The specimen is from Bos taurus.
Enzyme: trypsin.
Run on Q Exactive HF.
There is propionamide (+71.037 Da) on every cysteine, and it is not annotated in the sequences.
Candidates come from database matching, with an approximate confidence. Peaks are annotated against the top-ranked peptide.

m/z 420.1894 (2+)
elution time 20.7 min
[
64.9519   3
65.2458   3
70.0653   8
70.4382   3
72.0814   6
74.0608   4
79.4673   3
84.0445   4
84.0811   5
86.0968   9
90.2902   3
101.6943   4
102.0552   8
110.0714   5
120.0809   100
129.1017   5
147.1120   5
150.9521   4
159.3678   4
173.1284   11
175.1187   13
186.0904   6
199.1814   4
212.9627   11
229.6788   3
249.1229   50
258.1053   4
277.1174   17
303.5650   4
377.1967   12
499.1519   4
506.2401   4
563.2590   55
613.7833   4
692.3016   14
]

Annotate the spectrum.
immonium E-H2O	84.04
immonium E	102.06
immonium F	120.08
y(1)	175.12
a(2)	249.12
b(2)	277.12
y(3)	377.20
y(4)	506.24
y(5)	563.26
y(6)	692.30

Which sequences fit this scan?
FEGEAMR
Assignment confidence: confident, 99%